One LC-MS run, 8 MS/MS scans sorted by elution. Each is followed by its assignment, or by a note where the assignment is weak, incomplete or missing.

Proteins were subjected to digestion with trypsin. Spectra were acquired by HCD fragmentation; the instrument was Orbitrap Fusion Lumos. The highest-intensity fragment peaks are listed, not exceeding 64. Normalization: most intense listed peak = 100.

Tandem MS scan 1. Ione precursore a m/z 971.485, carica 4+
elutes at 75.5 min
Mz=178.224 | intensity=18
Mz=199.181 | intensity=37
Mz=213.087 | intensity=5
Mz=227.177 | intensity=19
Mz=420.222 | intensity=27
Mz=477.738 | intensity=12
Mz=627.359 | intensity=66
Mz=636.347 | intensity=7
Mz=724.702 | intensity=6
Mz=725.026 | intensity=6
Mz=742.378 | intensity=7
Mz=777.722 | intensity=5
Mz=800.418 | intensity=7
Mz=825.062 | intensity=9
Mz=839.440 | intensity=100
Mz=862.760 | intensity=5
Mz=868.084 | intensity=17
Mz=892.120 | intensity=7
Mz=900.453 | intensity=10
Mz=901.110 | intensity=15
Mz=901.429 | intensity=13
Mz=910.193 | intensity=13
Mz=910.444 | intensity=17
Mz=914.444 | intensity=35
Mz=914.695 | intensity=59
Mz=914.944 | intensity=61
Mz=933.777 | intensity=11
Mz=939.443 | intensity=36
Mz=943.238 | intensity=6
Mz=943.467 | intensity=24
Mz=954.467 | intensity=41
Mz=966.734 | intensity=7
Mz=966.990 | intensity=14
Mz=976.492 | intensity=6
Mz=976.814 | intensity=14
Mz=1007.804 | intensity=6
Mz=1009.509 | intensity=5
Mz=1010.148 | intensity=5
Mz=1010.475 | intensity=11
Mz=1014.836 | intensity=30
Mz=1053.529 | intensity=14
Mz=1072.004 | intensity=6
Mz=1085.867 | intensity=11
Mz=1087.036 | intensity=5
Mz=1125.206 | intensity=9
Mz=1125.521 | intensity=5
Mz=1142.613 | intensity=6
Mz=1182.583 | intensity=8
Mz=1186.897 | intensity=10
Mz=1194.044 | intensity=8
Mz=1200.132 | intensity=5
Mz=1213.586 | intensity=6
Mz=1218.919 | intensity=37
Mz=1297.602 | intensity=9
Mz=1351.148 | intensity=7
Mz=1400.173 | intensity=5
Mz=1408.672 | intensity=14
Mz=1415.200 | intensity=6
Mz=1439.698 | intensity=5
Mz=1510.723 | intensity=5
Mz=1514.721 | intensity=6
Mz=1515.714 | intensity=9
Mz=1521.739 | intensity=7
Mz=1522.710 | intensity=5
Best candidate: ILPSVSHKPFEFIDQGHITHNWDEVDPDPNQLR isolated at M+2
Estimated confidence: likely, 80%
Could also be: ILPSVSHKPFEFIDQGHITHN(+0.98)WDEVDPDPNQLR isolated at M+1 (unlikely, 5%)
Precursor neutral mass: 3881.911 Da (M+2 peak)
Assignments, assuming the first:
199.181,a2
213.087,internal DP
227.177,b2
420.222,y7++
477.738,y8++
627.359,y5
636.347,internal PSVSHK
742.378,y6
839.440,y7
900.453,b23+++
914.444,y31++++
914.695,y31++++ 13C
914.944,y31++++ 13C2
943.467,b24+++
954.467,y8
966.734,p-NH3++++
966.990,b17++
976.492,b25+++
1014.836,b26+++
1053.529,y9
1072.004,y18++
1142.613,b20++
1182.583,y10
1218.919,y31+++
1297.602,y11
1521.739,b26++

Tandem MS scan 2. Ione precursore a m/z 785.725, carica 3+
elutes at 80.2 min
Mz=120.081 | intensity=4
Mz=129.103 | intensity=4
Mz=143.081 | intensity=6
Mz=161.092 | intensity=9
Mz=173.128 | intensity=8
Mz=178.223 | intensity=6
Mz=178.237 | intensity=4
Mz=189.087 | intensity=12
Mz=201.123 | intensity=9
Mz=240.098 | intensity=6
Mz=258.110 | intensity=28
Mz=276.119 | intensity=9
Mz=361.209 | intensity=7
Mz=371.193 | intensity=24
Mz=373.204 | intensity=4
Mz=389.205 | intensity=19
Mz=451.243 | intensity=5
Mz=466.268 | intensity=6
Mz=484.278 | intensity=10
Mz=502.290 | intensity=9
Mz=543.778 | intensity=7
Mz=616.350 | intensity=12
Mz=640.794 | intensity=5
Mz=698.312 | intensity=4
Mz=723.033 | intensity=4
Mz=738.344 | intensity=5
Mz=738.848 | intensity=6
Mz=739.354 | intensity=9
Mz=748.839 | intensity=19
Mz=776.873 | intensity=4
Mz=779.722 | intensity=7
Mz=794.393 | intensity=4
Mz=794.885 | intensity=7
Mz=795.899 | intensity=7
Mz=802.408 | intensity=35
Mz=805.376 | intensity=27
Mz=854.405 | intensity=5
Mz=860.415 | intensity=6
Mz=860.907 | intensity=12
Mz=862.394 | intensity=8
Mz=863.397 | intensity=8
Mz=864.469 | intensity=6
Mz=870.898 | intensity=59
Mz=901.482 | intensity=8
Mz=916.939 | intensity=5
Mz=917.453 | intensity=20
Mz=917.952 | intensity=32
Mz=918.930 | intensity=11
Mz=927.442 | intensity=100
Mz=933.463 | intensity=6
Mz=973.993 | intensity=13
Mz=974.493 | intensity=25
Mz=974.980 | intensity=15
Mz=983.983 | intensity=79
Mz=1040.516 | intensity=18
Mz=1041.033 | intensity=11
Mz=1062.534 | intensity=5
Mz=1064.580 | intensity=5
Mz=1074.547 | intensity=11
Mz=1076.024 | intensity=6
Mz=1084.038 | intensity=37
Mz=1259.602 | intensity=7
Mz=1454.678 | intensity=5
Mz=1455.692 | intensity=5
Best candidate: STSIIIMLTDGDANVGESRPEK plus a sodium ion in place of a proton (+21.982 Da), site not determined
Estimated confidence: probable, 90%
Precursor neutral mass: 2354.153 Da
Assignments:
129.103,y1-H2O
161.092,a2
173.128,internal SI-CO
189.087,b2
201.123,internal SI
258.110,b3-H2O
276.119,b3
361.209,a4
371.193,b4-H2O
373.204,y3
389.205,b4
451.243,y8++
484.278,b5-H2O
502.290,b5
543.778,y10++
616.350,y5
640.794,y12++
698.312,y13++
723.033,y20+++
748.839,y14++
779.722,p-H2O+++
802.408,y7
805.376,y15++
862.394,y16-NH3++
870.898,y16++
901.482,y8
918.930,y17-NH3++
927.442,y17++
974.980,y18-H2O++
983.983,y18++
1040.516,b20++
1084.038,y20++
1454.678,b14
1455.692,b14 13C

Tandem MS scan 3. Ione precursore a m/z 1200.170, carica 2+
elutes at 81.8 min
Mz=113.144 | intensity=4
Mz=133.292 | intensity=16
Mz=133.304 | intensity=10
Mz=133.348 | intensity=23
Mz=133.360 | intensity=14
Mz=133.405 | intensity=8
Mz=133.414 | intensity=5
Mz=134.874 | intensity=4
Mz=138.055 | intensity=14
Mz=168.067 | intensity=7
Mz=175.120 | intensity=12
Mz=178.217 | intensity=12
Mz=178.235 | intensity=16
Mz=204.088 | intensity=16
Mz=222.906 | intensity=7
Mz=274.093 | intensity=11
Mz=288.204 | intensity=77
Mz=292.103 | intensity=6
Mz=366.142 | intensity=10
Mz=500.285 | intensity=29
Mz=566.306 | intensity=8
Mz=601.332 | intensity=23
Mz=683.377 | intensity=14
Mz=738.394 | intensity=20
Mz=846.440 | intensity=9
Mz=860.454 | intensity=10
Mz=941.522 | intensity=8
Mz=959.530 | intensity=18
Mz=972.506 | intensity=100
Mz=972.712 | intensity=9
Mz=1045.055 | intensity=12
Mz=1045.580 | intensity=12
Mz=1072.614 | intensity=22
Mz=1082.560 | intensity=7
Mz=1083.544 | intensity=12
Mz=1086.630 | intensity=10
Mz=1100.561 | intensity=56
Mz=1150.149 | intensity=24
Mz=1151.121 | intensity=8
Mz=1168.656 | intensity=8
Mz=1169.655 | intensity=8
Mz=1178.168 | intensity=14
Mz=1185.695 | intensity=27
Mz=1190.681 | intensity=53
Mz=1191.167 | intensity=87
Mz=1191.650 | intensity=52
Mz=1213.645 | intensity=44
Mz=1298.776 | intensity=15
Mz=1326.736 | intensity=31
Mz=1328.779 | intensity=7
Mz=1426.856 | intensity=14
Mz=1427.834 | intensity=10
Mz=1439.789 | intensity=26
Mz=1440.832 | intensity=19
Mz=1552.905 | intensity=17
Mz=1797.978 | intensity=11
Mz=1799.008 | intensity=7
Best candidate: VPLSANTYLLLIQPHHTPDLR isolated at M+1
Estimated confidence: confident, 99%
Formula: C110H176N30O30
Explained intensity: 60%
Precursor neutral mass: 2398.325 Da (M+1 peak)
Assignments:
175.120,y1
288.204,y2
500.285,y4
601.332,y5
683.377,b7
738.394,y6
846.440,b8
941.522,b9-H2O
959.530,b9
972.506,y8
1072.614,b10
1082.560,y9-H2O
1083.544,y9-NH3
1100.561,y9
1150.149,y20++
1168.656,b11-NH3
1169.655,b11-NH3 13C
1185.695,b11
1191.167,p-NH3++
1213.645,y10
1298.776,b12
1326.736,y11
1552.905,y13
1799.008,y15-H2O

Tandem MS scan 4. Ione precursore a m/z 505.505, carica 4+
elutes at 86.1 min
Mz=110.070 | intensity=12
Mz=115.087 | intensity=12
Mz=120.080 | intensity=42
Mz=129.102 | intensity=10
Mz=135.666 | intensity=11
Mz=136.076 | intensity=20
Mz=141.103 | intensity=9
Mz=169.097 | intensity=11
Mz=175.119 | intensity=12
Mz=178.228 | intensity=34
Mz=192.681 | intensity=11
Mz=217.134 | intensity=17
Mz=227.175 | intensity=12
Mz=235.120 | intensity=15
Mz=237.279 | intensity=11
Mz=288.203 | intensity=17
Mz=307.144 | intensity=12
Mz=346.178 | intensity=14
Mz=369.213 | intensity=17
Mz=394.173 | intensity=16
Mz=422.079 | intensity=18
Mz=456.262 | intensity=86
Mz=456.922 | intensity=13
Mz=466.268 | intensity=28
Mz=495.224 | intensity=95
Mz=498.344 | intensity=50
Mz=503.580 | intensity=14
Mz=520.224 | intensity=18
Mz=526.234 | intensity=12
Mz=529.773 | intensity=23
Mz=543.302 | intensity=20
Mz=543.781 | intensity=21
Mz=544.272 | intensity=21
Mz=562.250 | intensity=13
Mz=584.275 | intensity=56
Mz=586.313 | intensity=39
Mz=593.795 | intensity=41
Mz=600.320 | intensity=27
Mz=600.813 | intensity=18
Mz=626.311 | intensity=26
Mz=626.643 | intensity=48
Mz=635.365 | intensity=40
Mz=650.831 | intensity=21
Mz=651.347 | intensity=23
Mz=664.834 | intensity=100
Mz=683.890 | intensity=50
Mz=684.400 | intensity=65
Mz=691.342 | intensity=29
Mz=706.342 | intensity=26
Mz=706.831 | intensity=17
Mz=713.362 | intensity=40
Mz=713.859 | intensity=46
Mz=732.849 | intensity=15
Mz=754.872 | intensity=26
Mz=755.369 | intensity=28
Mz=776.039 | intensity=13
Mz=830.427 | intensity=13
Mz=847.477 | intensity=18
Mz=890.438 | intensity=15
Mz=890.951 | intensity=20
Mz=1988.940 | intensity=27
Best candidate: AAPASIPPFPVLEPVTSC(+57.02)K plus a calcium ion in place of two protons (+37.947 Da), site not determined
Estimated confidence: possible, 40%
Precursor neutral mass: 2017.991 Da
Assignments:
115.087,a2
120.080,imm(F)
129.102,y1-H2O
307.144,y2
346.178,y6++
369.213,internal PASI
394.173,y3
466.268,internal PASIP
495.224,y4
584.275,y10++
691.342,y6
706.342,y12++
754.872,y13++
755.369,y13++ 13C
890.438,y16++

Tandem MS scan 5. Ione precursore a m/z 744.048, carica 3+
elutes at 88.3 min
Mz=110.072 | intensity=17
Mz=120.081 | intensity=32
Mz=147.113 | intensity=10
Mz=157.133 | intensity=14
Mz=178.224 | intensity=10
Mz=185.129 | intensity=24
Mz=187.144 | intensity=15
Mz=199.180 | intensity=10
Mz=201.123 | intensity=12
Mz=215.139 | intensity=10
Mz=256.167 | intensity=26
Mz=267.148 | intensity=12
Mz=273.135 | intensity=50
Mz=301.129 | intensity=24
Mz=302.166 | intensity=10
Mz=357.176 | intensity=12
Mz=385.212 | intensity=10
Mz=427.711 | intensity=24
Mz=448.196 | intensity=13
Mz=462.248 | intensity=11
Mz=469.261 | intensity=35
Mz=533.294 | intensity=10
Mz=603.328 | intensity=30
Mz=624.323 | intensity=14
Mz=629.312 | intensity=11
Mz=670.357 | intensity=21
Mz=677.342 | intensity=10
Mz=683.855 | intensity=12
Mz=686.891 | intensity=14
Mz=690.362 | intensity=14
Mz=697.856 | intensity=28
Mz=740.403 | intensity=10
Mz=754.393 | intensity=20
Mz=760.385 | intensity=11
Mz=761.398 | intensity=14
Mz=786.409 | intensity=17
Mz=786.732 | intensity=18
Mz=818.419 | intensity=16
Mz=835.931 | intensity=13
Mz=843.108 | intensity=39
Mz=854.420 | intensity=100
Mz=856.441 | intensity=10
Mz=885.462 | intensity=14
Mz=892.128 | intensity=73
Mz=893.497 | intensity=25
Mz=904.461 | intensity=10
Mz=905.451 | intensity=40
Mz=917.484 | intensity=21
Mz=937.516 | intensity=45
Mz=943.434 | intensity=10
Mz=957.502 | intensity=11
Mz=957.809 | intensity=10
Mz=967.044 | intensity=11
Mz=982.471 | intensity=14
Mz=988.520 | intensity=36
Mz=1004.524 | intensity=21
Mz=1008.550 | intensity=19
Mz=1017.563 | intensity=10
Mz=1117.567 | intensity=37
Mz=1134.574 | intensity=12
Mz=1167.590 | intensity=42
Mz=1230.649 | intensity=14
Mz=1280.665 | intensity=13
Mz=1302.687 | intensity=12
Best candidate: TLDSFTIIQDLQPQYQYR isolated at M+1
Estimated confidence: likely, 70%
Precursor neutral mass: 2229.122 Da (M+1 peak)
Assignments:
120.081,imm(F)
187.144,a2
215.139,b2
302.166,a3
427.711,y6++
629.312,y4
760.385,b7-H2O
854.420,y6
982.471,y7
1134.574,b10
1230.649,b11-NH3

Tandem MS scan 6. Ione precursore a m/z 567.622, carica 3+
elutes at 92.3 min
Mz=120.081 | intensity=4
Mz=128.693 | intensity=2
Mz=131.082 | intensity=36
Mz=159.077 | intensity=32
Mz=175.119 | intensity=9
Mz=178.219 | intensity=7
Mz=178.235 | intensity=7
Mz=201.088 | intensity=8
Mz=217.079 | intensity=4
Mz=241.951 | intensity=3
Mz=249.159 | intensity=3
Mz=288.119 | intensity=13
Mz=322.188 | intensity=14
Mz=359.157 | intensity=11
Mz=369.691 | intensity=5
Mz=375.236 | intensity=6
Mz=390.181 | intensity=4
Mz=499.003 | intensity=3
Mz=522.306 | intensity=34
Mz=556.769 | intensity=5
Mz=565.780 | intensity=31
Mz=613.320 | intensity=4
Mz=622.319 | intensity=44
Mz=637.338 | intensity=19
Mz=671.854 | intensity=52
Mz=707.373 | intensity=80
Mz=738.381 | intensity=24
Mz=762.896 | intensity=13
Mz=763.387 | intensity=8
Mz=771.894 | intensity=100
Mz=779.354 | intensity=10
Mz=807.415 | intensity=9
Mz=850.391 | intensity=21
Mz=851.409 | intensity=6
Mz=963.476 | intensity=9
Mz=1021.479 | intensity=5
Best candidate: SAEAVLGEALTDFSLR with a sodium ion in place of a proton (+21.982 Da) (unlocalised)
Estimated confidence: probable, 90%
Precursor neutral mass: 1699.844 Da
Assignments:
120.081,imm(F)
131.082,a2
159.077,b2
175.119,y1
201.088,internal AE
288.119,b3
359.157,b4
369.691,y6++
375.236,y3
522.306,y4
556.769,y10-H2O++
565.780,y10++
613.320,y11-H2O++
622.319,y11++
637.338,y5
671.854,y12++
707.373,y13++
738.381,y6
762.896,y14-H2O++
763.387,y14-NH3++
771.894,y14++
779.354,b8
807.415,y15++
850.391,b9
963.476,b10

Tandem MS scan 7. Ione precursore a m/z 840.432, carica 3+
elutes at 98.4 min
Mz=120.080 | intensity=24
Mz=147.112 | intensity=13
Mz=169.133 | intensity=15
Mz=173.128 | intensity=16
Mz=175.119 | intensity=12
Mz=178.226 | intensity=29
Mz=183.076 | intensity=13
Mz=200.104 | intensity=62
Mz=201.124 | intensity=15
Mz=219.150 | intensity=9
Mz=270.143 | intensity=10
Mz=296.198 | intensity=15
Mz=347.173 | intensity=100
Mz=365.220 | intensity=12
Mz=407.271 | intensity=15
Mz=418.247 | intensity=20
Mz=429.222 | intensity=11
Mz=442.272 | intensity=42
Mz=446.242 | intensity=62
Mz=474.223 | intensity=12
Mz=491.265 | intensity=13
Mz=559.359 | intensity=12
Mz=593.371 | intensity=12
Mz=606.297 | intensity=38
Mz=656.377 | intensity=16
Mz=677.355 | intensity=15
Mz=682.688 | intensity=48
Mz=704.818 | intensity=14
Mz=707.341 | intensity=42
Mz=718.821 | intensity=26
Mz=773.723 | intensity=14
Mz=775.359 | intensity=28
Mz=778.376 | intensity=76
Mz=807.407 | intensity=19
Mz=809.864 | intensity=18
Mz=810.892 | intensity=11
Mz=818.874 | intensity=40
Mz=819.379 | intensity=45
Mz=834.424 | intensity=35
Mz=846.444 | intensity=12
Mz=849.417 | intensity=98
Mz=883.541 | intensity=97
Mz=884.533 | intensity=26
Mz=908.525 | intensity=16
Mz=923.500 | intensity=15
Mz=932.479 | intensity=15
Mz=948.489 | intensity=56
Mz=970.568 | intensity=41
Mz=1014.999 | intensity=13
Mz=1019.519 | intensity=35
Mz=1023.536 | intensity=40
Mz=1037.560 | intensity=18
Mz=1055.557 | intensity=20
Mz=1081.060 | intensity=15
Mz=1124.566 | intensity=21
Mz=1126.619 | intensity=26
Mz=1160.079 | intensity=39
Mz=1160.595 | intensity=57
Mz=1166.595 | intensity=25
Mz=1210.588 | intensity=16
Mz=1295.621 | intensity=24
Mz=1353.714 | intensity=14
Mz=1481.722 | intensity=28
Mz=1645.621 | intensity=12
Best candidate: VTASDPLEALGSEGALSPGGLASLLR and a potassium ion in place of a proton (+37.956 Da), position not fixed by the fragments
Estimated confidence: possible, 40%
Precursor neutral mass: 2518.274 Da
Assignments:
173.128,a2
175.119,y1
201.124,b2
442.272,y9++
474.223,b5
559.359,y5
773.723,y24+++
807.407,y25+++
834.424,p-H2O+++
883.541,y9
970.568,y10
1023.536,y21++
1081.060,y22++
1124.566,y23++
1160.079,y24++
1210.588,y25++

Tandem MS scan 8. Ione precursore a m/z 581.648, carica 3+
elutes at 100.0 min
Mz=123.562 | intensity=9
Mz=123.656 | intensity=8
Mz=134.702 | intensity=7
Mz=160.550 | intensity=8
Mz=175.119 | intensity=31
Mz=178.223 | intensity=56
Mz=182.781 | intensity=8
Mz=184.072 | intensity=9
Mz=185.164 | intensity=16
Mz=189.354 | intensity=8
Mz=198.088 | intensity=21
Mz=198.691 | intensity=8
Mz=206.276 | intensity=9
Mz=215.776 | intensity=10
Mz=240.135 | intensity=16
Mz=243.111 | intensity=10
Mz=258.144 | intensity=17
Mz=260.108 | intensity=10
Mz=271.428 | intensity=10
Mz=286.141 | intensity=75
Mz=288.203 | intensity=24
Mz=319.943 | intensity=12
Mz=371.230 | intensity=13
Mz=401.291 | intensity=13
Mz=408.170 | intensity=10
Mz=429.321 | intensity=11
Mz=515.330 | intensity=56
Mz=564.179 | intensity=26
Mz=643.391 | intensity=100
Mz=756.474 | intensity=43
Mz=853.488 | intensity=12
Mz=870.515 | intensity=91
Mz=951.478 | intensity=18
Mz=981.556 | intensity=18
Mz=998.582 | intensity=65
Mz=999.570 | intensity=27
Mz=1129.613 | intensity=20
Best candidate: GDILGSAMQNLQNLLR
Estimated confidence: confident, 99%
Formula: C73H127N23O24S
Explained intensity: 66%
Precursor neutral mass: 1741.922 Da
Specificity: one end was not made by the enzyme
Assignments:
175.119,y1
243.111,internal QN
258.144,a3
260.108,internal MQ
286.141,b3
288.203,y2
371.230,internal ILGS
401.291,y3
515.330,y4
643.391,y5
756.474,y6
853.488,y7-NH3
870.515,y7
981.556,y8-NH3
998.582,y8
1129.613,y9